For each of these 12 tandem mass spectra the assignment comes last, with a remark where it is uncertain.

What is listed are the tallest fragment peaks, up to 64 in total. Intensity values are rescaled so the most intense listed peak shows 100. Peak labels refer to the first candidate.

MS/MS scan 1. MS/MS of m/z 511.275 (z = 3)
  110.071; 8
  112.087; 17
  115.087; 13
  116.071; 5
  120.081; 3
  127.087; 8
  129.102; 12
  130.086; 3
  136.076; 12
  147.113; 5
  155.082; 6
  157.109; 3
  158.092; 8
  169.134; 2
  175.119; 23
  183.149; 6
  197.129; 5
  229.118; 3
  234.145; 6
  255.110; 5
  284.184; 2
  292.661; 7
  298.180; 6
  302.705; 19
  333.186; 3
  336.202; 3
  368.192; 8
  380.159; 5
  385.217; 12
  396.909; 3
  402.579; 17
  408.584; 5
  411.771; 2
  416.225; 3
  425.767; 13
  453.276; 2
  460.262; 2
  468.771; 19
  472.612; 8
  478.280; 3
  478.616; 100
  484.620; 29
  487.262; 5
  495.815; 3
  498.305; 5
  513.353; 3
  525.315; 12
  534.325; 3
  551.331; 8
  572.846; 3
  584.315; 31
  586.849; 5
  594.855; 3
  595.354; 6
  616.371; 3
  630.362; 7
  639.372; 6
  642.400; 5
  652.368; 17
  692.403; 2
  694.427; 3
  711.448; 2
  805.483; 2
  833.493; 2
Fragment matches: y1 +R at 175.119, y3 +AS at 333.186, b2 +LD at 229.118, b3 +R at 385.217, b4 +I at 498.305, b5 +P at 595.354, b5(2+) at 298.180, b6 +V at 694.427, b7(2+) +R at 425.767, y1-H2O at 157.109, y1-NH3 at 158.092, y4-H3PO4 at 416.225, y5-H3PO4 at 487.262, y6-H3PO4 at 584.315, y6-H3PO4(2+) at 292.661, y9-H3PO4(2+) at 468.771, y10-H3PO4(2+) at 525.315, b3-NH3 at 368.192, b7-NH3 at 833.493, b10-H3PO4(2+) at 551.331, b11-H3PO4(2+) at 586.849, b12-H3PO4(2+) at 630.362, p-H3PO4(3+) at 478.616, int. PV-CO at 169.134, int. PV at 197.129, imm(R-NH3) at 112.087
Rank 1: LDRIPVRPAT[Phospho]ASR - high
Formula: C62H111N22O21P | Explained intensity: 57% | Order not shown by the fragments: L1-D2, P8-T10, A11-S12

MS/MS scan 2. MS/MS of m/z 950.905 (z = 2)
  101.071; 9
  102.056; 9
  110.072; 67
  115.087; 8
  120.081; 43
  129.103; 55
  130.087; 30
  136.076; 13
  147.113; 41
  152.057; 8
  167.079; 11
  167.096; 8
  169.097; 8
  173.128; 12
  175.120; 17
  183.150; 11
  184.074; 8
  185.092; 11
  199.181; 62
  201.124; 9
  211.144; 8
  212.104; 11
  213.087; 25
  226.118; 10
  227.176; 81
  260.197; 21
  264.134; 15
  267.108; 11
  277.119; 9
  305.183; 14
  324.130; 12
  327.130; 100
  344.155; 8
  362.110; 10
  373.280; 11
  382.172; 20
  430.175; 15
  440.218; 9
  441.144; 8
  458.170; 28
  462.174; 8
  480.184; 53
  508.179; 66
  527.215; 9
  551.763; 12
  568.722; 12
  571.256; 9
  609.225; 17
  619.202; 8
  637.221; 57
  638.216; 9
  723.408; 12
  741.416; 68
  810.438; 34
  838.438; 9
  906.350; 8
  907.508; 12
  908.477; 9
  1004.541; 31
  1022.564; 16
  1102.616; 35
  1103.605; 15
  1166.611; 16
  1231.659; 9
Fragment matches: y1 +K at 147.113, y2 +L at 260.197, y3 +L at 373.280, y10 at 1166.611, y1-H2O at 129.103, y1-NH3 at 130.087, y10-CH4SO at 1102.616, y11-CH4SO at 1231.659, b5-H3PO4 at 508.179, b6-H3PO4 at 637.221, b9-H3PO4 at 906.350, int. GHE at 324.130, imm(E) at 102.056, imm(H) at 110.072, imm(F) at 120.081
Rank 1: [Acetyl]-S[Phospho]SDGHEPTAM[Oxidation]TFELLK - fairly high
Formula: C78H122N19O32PS | Explained intensity: 34% | Order not shown by the fragments: S1-E6, P7-E13

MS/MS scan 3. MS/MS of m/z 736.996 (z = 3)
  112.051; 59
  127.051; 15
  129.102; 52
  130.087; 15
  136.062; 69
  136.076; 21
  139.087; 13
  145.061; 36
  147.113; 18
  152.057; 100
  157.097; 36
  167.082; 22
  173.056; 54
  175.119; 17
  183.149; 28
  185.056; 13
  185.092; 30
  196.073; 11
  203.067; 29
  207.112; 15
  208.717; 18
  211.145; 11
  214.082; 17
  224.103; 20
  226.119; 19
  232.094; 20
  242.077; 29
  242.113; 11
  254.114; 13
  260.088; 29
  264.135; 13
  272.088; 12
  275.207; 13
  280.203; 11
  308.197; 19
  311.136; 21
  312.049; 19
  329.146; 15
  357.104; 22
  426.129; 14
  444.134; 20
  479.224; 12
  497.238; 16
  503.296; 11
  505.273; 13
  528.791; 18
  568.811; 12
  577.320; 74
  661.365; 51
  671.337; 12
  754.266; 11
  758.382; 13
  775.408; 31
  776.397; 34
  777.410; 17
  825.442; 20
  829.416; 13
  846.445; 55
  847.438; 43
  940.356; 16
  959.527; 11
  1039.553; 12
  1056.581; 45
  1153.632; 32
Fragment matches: y1 +K at 147.113, y2 +K at 275.207, y4 +NN at 503.296, y6 +GT at 661.365, y7 +N at 775.408, y8 +A at 846.445, y9 +I at 959.527, y10 +P at 1056.581, y10(2+) at 528.791, y11 +P at 1153.632, y11(2+) at 577.320, b2 +DG at 173.056, b3 +S at 260.088, y1-H2O at 129.102, y1-NH3 at 130.087, y7-NH3 at 758.382, y8-NH3 at 829.416, y10-NH3 at 1039.553, y11-NH3(2+) at 568.811, y17-H3PO4(2+) at 825.442, b3-H2O at 242.077, b4-H2O at 357.104, b5-H2O at 444.134, a2 at 145.061, a3 at 232.094, int. SP-CO at 157.097, int. SP-H2O at 167.082, int. PI-CO at 183.149, int. SD-H2O at 185.056, int. SP at 185.092, int. SD at 203.067, int. PI at 211.145, int. PSG-H2O at 224.103, int. PSG at 242.113, int. PPI at 308.197, int. SPSG at 329.146
Rank 1: DGSDSPSGSVS[Phospho]PPIANGTNNKK - low; DGSDSPSGS[Phospho]VSPPIANGTNNKK - very low; DGSDSPS[Phospho]GSVSPPIANGTNNKK - very low; DGSDS[Phospho]PSGSVSPPIANGTNNKK - very low

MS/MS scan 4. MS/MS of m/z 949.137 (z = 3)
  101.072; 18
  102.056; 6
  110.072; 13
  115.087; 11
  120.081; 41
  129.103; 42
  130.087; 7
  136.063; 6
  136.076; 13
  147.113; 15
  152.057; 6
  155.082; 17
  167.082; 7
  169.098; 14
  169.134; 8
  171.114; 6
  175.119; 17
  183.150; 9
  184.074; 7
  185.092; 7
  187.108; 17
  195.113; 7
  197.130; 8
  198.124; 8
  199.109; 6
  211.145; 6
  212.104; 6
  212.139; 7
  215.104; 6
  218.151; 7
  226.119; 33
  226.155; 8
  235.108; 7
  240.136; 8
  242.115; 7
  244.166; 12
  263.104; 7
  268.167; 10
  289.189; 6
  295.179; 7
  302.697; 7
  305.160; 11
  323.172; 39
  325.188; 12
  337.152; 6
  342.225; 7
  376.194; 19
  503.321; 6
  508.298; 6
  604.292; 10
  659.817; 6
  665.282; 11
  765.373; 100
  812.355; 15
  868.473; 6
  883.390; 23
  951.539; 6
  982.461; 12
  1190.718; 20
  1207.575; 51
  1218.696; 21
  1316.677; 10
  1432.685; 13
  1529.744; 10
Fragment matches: y1 +R at 175.119, y3 +NS at 376.194, y6 +SSD at 665.282, y7 +F at 812.355, y8 +A at 883.390, y9 +V at 982.461, y11 +PQ at 1207.575, y11(2+) at 604.292, y13 +PQ at 1432.685, y14 +P at 1529.744, y14(2+) at 765.373, b3 +GRK at 342.225, b13 at 1316.677, b5-H2O at 508.298, b10-H3PO4 at 951.539, b13-H3PO4 at 1218.696, int. PG at 155.082, int. PS-H2O at 167.082, int. GL at 171.114, int. LP-CO at 183.150, int. PS at 185.092, int. PP at 195.113, int. PQ-CO at 198.124, int. LP at 211.145, int. PQ at 226.119, int. KP at 226.155, int. FS at 235.108, int. PGL at 268.167, int. PPQ at 323.172, int. PQV at 325.188, imm(Q) at 101.072, imm(F) at 120.081
Rank 1: GRKPSALAST[Phospho]PGLPPQPQVAFSSDNSR - low; GRKPSALAS[Phospho]TPGLPPQPQVAFSSDNSR - very low; GRKPS[Phospho]ALASTPGLPPQPQVAFSSDNSR - very low

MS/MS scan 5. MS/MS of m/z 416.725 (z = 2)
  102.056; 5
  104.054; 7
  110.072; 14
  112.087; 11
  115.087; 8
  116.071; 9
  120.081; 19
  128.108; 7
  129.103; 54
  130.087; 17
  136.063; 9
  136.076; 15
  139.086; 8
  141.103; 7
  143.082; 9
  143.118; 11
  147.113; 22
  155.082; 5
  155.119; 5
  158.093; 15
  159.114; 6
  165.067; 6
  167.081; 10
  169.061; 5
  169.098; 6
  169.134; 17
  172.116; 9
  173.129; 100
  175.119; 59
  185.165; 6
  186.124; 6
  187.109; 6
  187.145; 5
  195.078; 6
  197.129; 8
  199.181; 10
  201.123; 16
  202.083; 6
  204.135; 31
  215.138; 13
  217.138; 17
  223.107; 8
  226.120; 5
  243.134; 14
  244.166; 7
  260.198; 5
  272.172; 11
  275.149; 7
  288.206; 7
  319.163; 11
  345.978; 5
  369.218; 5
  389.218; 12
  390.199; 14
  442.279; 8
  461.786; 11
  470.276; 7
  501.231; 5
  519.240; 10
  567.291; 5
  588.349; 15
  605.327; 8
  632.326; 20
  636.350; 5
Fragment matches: y1 +K at 147.113, y2 +G at 204.135, y3 +D at 319.163, y4 +A at 390.199, y5 +E at 519.240, y6 +L at 632.326, b2 +SI at 201.123, y1-H2O at 129.103, y1-NH3 at 130.087, y2-H2O at 186.124, y2-NH3 at 187.109, y5-H2O at 501.231, a2 at 173.129, imm(E) at 102.056
Rank 1: SILEADGK - high
Formula: C35H61N9O14 | Explained intensity: 39% | Order not shown by the fragments: S1-I2

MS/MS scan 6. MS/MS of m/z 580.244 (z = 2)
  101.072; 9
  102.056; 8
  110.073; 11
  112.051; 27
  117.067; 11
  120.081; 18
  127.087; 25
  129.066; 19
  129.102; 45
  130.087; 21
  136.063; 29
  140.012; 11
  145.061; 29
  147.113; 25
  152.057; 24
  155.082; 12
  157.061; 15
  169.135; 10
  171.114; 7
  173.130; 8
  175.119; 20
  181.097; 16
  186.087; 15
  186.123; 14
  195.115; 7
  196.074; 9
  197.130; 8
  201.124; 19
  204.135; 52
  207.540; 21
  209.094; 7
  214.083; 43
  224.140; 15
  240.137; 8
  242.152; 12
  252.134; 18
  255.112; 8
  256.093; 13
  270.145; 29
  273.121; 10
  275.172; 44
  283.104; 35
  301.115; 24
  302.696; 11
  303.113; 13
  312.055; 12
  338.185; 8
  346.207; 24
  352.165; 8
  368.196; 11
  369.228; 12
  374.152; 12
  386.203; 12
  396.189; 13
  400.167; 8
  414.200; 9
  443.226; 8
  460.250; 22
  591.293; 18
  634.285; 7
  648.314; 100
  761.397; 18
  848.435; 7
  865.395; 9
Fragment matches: y1 +K at 147.113, y2 +G at 204.135, y3 +A at 275.172, y4 +A at 346.207, y5 +N at 460.250, y6 +M at 591.293, y7 +G at 648.314, y8 +L at 761.397, y9 +S at 848.435, b2 +SG at 145.061, b3 +S[Phospho] at 312.055, y1-H2O at 129.102, y1-NH3 at 130.087, y2-H2O at 186.123, y5-NH3 at 443.226, b3-H3PO4 at 214.083, b4-H3PO4 at 301.115, b5-H3PO4 at 414.200, a2 at 117.067, int. AG-CO at 101.072, int. AG at 129.066, int. LG at 171.114, int. SL-CO at 173.130, int. NA at 186.087, int. SL at 201.124, int. GMN at 303.113, int. GMNA at 374.152
Rank 1: SGS[Phospho]SLGMNAAGK - fairly high
Formula: C42H75N14O20PS | Explained intensity: 54% | Order not shown by the fragments: S1-G2

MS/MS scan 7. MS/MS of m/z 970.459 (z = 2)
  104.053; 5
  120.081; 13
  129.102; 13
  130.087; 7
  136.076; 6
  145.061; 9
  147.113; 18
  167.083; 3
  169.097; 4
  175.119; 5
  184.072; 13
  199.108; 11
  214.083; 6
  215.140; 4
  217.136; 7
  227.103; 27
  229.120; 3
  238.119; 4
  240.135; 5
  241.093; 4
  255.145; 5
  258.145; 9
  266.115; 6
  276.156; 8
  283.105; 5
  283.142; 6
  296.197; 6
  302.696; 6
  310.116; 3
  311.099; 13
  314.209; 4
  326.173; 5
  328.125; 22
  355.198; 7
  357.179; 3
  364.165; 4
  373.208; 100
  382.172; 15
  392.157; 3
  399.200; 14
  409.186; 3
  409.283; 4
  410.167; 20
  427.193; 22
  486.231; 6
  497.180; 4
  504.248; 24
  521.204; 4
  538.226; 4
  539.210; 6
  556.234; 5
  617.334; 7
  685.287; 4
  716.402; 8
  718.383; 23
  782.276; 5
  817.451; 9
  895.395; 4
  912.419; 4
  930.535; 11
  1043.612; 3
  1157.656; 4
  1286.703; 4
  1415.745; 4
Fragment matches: y1 +K at 147.113, y2 +E at 276.156, y3 +P at 373.208, y4 +M at 504.248, y5 +L at 617.334, y6 +T at 718.383, y7 +V at 817.451, y8 +L at 930.535, y9 +I at 1043.612, y10 +N at 1157.656, y11 +E at 1286.703, y12 +E at 1415.745, b2 +SG at 145.061, y1-H2O at 129.102, y1-NH3 at 130.087, y2-H2O at 258.145, y3-H2O at 355.198, b3-H3PO4 at 214.083, b4-H3PO4 at 328.125, b5-H3PO4 at 427.193, b6-H3PO4 at 556.234, int. PE-CO at 199.108, int. TL at 215.140, int. PE at 227.103, int. VE at 229.120, int. LVT-H2O at 296.197, int. LVT at 314.209, int. ENI at 357.179, imm(M) at 104.053
Rank 1: SGS[Phospho]NVEENILVTLMPEK - fairly high; S[Phospho]GSNVEENILVTLMPEK - very low
Formula: C79H135N20O32PS | Explained intensity: 63% | Order not shown by the fragments: S1-G2, S3-V5

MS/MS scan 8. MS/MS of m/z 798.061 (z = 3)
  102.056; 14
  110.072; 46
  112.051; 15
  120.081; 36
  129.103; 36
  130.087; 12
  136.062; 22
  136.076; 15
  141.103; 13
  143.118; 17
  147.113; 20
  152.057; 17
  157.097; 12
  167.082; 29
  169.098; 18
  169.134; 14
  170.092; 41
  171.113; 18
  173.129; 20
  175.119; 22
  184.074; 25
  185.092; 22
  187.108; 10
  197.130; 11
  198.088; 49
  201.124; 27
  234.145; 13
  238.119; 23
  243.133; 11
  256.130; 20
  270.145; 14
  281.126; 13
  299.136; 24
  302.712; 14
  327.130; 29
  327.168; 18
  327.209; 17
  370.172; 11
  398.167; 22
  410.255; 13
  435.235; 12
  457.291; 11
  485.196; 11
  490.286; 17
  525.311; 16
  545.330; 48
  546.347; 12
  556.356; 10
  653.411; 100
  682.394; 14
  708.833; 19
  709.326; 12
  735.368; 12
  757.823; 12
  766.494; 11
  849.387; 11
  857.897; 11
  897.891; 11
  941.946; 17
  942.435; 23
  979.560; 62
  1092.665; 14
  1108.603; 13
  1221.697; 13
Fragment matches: y1 +K at 147.113, y2 +S at 234.145, y5 +PTI at 545.330, y6 +H at 682.394, y9 +PSI at 979.560, y9(2+) at 490.286, y10 +E at 1108.603, y11 +L at 1221.697, y1-H2O at 129.103, y1-NH3 at 130.087, b3-H3PO4 at 198.088, b4-H3PO4 at 327.130, b5-H3PO4 at 398.167, b6-H3PO4 at 485.196, int. PSIH at 435.235, imm(E) at 102.056, imm(H) at 110.072
Rank 1: GS[Phospho]AEASTSSISLLEPSIHPTISK - low; GSAEASTSSIS[Phospho]LLEPSIHPTISK - very low; GSAEASTSS[Phospho]ISLLEPSIHPTISK - very low; GSAEAS[Phospho]TSSISLLEPSIHPTISK - very low

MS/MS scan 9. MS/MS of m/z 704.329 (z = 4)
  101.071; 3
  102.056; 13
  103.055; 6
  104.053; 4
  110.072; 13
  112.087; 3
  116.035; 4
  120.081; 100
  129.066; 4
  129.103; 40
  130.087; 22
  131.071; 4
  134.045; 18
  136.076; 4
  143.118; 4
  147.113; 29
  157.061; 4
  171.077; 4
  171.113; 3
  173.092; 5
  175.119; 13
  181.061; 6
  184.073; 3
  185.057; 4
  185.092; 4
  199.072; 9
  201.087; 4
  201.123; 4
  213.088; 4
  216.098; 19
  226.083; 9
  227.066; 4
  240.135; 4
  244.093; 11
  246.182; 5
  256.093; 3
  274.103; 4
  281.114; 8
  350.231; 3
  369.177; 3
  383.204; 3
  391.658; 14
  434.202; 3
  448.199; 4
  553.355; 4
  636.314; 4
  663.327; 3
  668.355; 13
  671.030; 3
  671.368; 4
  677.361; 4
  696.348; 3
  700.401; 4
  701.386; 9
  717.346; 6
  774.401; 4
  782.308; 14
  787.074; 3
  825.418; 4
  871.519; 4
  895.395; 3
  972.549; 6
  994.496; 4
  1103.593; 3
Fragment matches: y1 +K at 147.113, y2 +V at 246.182, y6(2+) at 350.231, y9 +TGD at 972.549, y10 +M at 1103.593, b2 +NE at 244.093, y1-H2O at 129.103, y1-NH3 at 130.087, y19-H3PO4(2+) at 994.496, b2-H2O at 226.083, b2-NH3 at 227.066, a2 at 216.098, int. DGT-H2O at 256.093, int. DGT at 274.103, imm(E) at 102.056, imm(M) at 104.053, imm(H) at 110.072, imm(R-NH3) at 112.087, imm(Y) at 136.076
Rank 1: NEDGTLVHRYSGGASS[Phospho]MTGDRPVTVK - very low; NEDGTLVHRYSGGAS[Phospho]SMTGDRPVTVK - very low; NEDGTLVHRYS[Phospho]GGASSMTGDRPVTVK - very low

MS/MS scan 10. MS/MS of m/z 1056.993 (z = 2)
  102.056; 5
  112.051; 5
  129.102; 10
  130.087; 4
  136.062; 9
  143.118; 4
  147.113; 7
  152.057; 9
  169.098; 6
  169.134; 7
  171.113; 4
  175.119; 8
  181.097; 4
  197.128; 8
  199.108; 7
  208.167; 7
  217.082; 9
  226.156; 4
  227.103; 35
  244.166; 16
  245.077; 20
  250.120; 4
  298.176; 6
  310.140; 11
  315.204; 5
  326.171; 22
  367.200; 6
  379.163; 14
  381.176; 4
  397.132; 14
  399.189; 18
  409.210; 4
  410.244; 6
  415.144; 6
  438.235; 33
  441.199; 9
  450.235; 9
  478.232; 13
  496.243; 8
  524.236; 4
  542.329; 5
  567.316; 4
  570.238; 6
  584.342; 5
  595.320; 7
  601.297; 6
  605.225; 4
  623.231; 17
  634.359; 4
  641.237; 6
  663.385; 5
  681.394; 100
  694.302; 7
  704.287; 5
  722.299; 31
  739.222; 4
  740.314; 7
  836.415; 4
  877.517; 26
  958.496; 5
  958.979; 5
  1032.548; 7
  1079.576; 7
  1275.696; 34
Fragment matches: y1 +K at 147.113, y2 +P at 244.166, y3 +A at 315.204, y6 +PTA at 584.342, y7 +P at 681.394, y9 +PV at 877.517, y11 +SD at 1079.576, y13 +PV at 1275.696, b2 +DE at 245.077, b6 at 739.222, y1-H2O at 129.102, y1-NH3 at 130.087, y2-H2O at 226.156, y3-NH3 at 298.176, y6-NH3 at 567.316, y7-H2O at 663.385, b4-H3PO4 at 415.144, b6-H3PO4 at 641.237, b7-H3PO4 at 740.314, a2 at 217.082, int. PEV at 326.171, int. PPTA at 367.200, int. PVSD at 399.189, int. DPVP at 409.210, int. PPTAA at 438.235, int. PVSDP at 496.243, imm(E) at 102.056
Rank 1: DEST[Phospho]PEVPVSDPVPPTAAPK - fairly high; DES[Phospho]TPEVPVSDPVPPTAAPK - very low
Formula: C89H142N21O36P | Explained intensity: 55% | Order not shown by the fragments: D1-E2, S3-E6, P8-V9, S10-D11, P12-V13, P15-A17

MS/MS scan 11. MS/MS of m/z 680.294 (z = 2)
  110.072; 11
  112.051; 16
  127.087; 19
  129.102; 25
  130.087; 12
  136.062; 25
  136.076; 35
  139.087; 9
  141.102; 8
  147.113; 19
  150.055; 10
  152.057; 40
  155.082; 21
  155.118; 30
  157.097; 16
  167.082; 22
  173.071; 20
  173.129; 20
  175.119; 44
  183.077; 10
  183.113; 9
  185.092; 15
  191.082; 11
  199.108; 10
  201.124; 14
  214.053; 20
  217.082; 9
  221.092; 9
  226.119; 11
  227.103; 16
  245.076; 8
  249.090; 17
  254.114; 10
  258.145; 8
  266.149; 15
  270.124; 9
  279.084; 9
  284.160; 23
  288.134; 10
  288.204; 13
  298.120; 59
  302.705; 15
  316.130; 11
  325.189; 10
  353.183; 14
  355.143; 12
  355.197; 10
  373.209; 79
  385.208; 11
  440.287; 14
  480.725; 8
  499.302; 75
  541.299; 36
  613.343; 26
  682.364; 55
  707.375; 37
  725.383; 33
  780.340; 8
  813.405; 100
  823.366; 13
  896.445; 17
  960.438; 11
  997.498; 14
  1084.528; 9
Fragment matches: y1 +R at 175.119, y2 +L at 288.204, y4 +PN at 499.302, y5 +N at 613.343, y6 +S[Phospho] at 780.340, b2 +LS at 201.124, y6-H3PO4 at 682.364, y7-H3PO4 at 813.405, y8-H3PO4 at 960.438, y8-H3PO4(2+) at 480.725, b2-H2O at 183.113, b3-H2O at 284.160, b4-CH4SO at 385.208, a2 at 173.129, int. PNL at 325.189
Rank 1: LSTM[Oxidation]MS[Phospho]NPNLR - high
Formula: C51H91N16O21PS2 | Explained intensity: 32% | Order not shown by the fragments: L1-S2, T3-M5, P8-N9

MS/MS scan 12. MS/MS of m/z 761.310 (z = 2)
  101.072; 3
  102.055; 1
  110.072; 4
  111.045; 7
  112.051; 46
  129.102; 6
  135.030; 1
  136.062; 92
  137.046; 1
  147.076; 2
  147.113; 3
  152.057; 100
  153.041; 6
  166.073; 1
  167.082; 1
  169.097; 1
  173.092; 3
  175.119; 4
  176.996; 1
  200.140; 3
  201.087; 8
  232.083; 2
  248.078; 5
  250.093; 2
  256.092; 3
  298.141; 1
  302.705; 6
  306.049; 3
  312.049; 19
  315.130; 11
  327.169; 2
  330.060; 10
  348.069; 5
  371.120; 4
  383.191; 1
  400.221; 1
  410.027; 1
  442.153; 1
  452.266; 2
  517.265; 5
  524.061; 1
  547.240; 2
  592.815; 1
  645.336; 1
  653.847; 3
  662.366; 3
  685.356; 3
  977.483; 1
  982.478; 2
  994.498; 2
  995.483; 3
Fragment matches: y1 +K at 147.113, y5 at 517.265, y7 +PA at 685.356, y10 +PEA at 982.478, y1-H2O at 129.102, b3-H3PO4 at 256.092, b4-H3PO4 at 371.120, b5-H3PO4 at 442.153, imm(E) at 102.055
Rank 1: S[Phospho]ADDAPEAPAPEGSK - fairly high
Formula: C59H93N16O29P | Explained intensity: 7% | Order not shown by the fragments: S1-A5, P6-A8, P9-A10, P11-S14

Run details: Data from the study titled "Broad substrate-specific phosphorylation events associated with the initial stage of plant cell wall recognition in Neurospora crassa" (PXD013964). The sample is from Neurospora crassa. Digest: trypsin. Instrument of acquisition: Q Exactive.